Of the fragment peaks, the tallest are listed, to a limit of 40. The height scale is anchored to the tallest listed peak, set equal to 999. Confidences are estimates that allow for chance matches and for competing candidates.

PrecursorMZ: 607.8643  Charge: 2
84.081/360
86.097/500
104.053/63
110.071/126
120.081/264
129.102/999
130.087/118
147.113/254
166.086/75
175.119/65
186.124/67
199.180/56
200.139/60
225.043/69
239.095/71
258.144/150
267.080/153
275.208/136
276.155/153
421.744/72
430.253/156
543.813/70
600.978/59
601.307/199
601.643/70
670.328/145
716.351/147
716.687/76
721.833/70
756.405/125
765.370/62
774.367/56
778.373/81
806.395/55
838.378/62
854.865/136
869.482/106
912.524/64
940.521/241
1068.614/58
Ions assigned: 147.113: y1; 275.208: y2; 756.405: b7; 869.482: b8; 940.521: b9; 1068.614: b10; 129.102: y1-H2O; 130.087: y1-NH3; 912.524: a9; 84.081: K-NH3 immonium; 86.097: L/I immonium
Peptide matches:
- SGRDLINLAKK, 90%
Chemical formula: C52H95N17O16
Error: -0.2 ppm
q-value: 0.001
Protein match: rRNA 2'-O-methyltransferase fibrillarin (Fbl, P35550)
Organism: Mus musculus
Observed mass: 1213.714 Da

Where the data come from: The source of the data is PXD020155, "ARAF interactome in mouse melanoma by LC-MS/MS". Taxonomy: Mus musculus. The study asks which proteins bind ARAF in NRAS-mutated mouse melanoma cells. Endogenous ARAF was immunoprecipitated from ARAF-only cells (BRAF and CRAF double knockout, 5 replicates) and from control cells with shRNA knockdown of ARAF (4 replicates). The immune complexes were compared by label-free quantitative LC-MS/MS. The peptides result from digestion with trypsin. Data were collected with HCD fragmentation on Q Exactive HF-X.